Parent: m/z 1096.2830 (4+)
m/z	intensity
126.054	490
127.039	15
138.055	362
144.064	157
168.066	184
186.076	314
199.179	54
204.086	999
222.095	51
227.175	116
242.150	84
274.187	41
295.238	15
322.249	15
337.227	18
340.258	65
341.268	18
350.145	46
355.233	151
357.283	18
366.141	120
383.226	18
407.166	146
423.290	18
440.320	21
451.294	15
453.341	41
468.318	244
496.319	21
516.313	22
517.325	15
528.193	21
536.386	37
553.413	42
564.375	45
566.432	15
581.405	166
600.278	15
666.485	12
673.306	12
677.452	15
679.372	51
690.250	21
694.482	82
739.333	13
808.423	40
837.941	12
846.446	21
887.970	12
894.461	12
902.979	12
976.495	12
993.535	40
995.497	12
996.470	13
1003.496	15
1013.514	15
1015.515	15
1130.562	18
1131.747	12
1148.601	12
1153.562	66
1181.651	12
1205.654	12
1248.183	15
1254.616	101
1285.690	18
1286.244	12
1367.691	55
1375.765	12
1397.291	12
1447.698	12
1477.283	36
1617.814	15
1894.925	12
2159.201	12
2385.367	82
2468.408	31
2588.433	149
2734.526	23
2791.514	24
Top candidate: IILQILPLNLTC[+57.0215]GKEYLEVR, glycosylated (about 1997 Da of glycan, composition uncertain) [90%]
Precursor neutral mass: 4381.103 Da
Assigned peaks: 204.086 (HexNAc oxonium) | 138.055 (HexNAc fragment oxonium) | 186.076 (HexNAc-H2O oxonium) | 468.318 (b4) | 168.066 (HexNAc-2H2O oxonium) | 581.405 (b5) | 144.064 (HexNAc fragment oxonium) | 355.233 (internal-ILQ) | 2588.433 (Y1) | 366.141 (HexHexNAc oxonium) | 227.175 (b2) | 1254.616 (y10) | 242.150 (internal-LQ) | 2385.367 (Y0) | 694.482 (b6) | 1153.562 (y9) | 340.258 (b3) | 1367.691 (y11) | 199.179 (a2) | 679.372 (y5) | 564.375 (b5-NH3) | 274.187 (y2) | 808.423 (y6) | 993.535 (y8) | 1477.283 (Y3²⁺) | 2791.514 (Y2) | 2734.526 (Y1+Fuc) | 516.313 (y4) | 440.320 (a4) | 528.193 (Hex2HexNAc oxonium) | 846.446 (y14²⁺) | 322.249 (b3-H2O) | 451.294 (b4-NH3) | 677.452 (b6-NH3) | 837.941 (y14-NH3²⁺) | 894.461 (y15-NH3²⁺) | 902.979 (y15²⁺) | 976.495 (y8-NH3) | 1131.747 (b10) | 2159.201 (y18)

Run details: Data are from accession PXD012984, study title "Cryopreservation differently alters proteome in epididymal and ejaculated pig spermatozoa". The sample was sourced from Sus scrofa domesticus. The sample: material: spermatozoa. The proteins were cleaved with trypsin. Measurements were performed with TripleTOF 5600 as the instrument.